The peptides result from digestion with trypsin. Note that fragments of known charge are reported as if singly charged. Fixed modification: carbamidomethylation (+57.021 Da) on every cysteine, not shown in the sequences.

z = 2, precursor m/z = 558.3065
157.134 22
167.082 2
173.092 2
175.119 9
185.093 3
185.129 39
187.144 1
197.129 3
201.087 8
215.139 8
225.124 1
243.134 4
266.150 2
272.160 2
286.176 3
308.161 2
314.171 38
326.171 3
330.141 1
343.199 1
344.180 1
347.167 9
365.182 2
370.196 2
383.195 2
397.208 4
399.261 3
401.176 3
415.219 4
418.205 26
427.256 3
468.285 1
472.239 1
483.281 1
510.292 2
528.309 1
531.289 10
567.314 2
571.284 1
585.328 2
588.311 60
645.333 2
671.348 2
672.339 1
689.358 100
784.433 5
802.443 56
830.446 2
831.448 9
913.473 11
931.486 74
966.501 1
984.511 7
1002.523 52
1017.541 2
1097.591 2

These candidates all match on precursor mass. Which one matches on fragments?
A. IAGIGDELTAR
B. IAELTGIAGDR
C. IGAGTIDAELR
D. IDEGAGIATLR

IAELTGIAGDR, candidate B.

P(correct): 0.99
Peak identities: 157.134 a2 | 173.092 internal-AE-28 | 175.119 y1 | 185.129 b2 | 187.144 internal-LT-28 | 197.129 internal-LT-18 | 201.087 internal-AE | 215.139 internal-LT | 225.124 internal-EL-18 | 243.134 internal-EL | 266.150 y5^2 | 272.160 internal-LTG | 286.176 a3 | 314.171 b3 | 326.171 internal-ELT-18 | 330.141 y3-17 | 343.199 internal-TGIA | 344.180 internal-ELT | 347.167 y3 | 399.261 a4 | 401.176 y4-17 | 415.219 internal-AELT | 418.205 y4 | 427.256 b4 | 510.292 b5-18 | 528.309 b5 | 531.289 y5 | 567.314 b6-18 | 571.284 y6-17 | 585.328 b6 | 588.311 y6 | 671.348 y7-18 | 689.358 y7 | 784.433 y8-18 | 802.443 y8 | 913.473 y9-18 | 931.486 y9 | 984.511 y10-18 | 1002.523 y10